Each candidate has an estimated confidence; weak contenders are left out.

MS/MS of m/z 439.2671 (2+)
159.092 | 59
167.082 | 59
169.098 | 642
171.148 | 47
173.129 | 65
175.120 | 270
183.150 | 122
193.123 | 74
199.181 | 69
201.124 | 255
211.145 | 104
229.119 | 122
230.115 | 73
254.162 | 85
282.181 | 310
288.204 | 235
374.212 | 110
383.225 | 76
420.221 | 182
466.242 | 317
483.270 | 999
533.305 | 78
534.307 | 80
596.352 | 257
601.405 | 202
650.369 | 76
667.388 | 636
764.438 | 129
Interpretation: LPAIPRPN
Est. probability: 0.99
Mods: none
Chemical formula: C40H68N12O10
Monoisotopic mass: 876.5181 Da
Precursor error: +1.7 ppm
Explained intensity: 67%
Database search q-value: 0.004
Protein: 60S ribosomal protein L10A (RPL1, B8C5C3)
Protein positions: 67-74
Precursor neutral mass: 876.520 Da
Cleavage: one end was not made by the enzyme
Residues whose order the peaks leave open: P5-R6, P7-N8
Peak assignments:
483.270  y4
169.098  internal-PA
667.388  y6
466.242  y4-NH3
282.181  b3
596.352  y5
764.438  y7
183.150  a2
374.212  y7-NH3++
211.145  b2
254.162  internal-PR
650.369  y6-NH3
230.115  y2

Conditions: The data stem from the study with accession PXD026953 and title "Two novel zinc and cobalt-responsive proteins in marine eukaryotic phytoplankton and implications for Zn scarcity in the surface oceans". Sample details: organism: Thalassiosira pseudonana; strain: CCMP1335; material: whole cells; treatment: cobalt added (no zinc); time: log phase; medium: EDTA-buffered trace metal seawater medium. Enzyme used for proteolysis: trypsin. The mass spectrometer was Q Exactive.